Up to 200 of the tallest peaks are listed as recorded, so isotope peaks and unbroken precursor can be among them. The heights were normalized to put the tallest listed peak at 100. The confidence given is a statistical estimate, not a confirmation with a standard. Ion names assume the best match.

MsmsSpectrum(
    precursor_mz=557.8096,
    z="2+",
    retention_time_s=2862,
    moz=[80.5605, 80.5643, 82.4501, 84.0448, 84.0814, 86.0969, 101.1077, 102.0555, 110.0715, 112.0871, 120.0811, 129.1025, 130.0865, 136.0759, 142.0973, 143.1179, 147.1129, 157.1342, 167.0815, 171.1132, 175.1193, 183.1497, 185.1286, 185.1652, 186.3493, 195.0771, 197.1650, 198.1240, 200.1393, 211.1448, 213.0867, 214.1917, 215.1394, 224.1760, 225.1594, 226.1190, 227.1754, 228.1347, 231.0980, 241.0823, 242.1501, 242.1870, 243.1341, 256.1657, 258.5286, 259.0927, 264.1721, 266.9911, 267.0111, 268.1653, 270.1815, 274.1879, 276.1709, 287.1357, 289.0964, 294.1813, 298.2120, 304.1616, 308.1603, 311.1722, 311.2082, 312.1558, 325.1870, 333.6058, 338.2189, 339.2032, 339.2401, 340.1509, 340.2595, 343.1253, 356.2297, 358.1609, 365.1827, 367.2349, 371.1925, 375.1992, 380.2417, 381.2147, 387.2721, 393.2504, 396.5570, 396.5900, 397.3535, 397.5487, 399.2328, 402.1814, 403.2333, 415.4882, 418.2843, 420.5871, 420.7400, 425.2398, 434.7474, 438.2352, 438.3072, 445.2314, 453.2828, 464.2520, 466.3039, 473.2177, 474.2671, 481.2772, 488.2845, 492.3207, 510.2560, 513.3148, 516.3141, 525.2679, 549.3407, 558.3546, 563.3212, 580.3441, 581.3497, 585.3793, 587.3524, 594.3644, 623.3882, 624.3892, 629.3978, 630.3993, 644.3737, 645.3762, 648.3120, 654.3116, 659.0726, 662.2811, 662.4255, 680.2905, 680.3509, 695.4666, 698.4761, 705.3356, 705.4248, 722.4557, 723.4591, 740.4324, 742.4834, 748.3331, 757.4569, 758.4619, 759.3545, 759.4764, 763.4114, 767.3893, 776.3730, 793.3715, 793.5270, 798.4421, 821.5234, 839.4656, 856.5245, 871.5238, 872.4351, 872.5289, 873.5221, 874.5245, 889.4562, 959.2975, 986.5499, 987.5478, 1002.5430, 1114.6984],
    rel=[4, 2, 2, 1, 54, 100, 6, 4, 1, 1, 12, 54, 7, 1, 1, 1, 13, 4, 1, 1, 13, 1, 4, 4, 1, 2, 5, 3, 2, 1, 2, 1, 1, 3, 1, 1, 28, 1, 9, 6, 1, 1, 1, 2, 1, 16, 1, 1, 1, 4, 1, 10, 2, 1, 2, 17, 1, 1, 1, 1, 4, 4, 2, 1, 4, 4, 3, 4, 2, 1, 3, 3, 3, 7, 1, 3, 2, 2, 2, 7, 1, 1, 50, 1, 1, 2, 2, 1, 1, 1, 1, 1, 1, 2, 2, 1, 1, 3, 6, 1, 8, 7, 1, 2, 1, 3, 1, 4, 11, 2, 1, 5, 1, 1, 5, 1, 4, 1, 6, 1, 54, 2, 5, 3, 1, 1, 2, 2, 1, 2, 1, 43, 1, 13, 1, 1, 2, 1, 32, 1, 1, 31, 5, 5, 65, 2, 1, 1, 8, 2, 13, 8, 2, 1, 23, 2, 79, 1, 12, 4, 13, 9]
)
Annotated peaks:
84.0448 immonium E-18
86.0969 immonium L/I
102.0555 a(1)
112.0871 immonium R-17
175.1193 y(1)
231.0980 a(2)
241.0823 b(2)-18
242.1501 internal GLA
259.0927 b(2)
270.1815 internal VIG
274.1879 y(2)
294.1813 y(5)^2+
340.1509 b(3)-18
358.1609 b(3)
371.1925 internal GLAE
403.2333 y(3)
474.2671 y(4)
510.2560 b(5)-18
587.3524 y(5)
644.3737 y(6)
645.3762 y(6) 13C
740.4324 y(7)-17
757.4569 y(7)
758.4619 y(7) 13C
856.5245 y(8)
Call: EEVIGLAEVR
Confidence: firm
Precursor error: +1.5 ppm
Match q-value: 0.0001
Protein: Translation initiation factor IF-2 (infB, A0AAE6IRQ9)
Location: 784-793
Precursor neutral mass: 1113.605 Da
Probable co-eluting peptide: KINPLGVVFK (2+), giving y(1) 147.1129, b(2) 242.1870, b(3) 356.2297, y(3) 393.2504, b(4) 453.2828, y(4) 492.3207, y(5) 549.3407, b(6) 623.3882, y(6) 662.4255, b(7) 722.4557, y(7) 759.4764, b(8) 821.5234, y(8) 873.5221

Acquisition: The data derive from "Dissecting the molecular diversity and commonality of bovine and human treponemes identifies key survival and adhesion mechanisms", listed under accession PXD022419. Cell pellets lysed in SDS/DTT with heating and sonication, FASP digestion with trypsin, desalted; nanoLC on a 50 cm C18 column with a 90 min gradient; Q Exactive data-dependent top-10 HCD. The sample: organism: Treponema phagedenis; material: cell pellet. Protein cleavage by trypsin. MS/MS acquired on Q Exactive.